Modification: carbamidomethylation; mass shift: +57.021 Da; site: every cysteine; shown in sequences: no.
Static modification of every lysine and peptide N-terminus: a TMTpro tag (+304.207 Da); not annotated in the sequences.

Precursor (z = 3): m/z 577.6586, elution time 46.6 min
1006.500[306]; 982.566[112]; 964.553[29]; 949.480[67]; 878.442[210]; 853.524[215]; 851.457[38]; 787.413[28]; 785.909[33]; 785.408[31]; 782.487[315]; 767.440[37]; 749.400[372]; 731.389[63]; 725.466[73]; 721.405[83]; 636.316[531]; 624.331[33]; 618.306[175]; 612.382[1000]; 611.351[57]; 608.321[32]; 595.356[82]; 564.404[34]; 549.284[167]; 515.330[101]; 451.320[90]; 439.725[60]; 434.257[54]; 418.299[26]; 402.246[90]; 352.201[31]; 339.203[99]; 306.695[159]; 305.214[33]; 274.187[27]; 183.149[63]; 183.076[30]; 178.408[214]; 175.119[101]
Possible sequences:
  EDSLEAGLPLQVR (very high)
Modified residues: only the fixed ones
Calculated monoisotopic mass: 1729.9535 Da
Precursor error: +0.3 ppm
Bonds covered: 12 of 12
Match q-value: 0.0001
Peak identities:
* 175.12 = y1
* 274.19 = y2
* 305.21 = cleaved tag
* 306.70 = y5²⁺
* 339.20 = int. PLQ
* 402.25 = y3
* 434.26 = b1
* 515.33 = y4
* 549.28 = b2
* 595.36 = y5-NH3
* 608.32 = a3
* 612.38 = y5
* 618.31 = b3-H2O
* 636.32 = b3
* 721.41 = a4
* 725.47 = y6
* 731.39 = b4-H2O
* 749.40 = b4
* 782.49 = y7
* 853.52 = y8
* 878.44 = b5
* 949.48 = b6
* 964.55 = y9-H2O
* 982.57 = y9
* 1006.50 = b7

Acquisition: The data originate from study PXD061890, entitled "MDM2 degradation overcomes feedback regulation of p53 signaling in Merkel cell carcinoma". The origin of the sample is Homo sapiens. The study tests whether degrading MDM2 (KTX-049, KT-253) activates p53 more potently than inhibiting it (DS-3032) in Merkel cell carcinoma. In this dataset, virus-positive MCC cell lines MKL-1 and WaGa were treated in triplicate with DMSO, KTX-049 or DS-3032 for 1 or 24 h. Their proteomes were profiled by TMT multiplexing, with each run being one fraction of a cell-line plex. Peptides were generated by digestion with trypsin. Instrument: Orbitrap Fusion Lumos, HCD.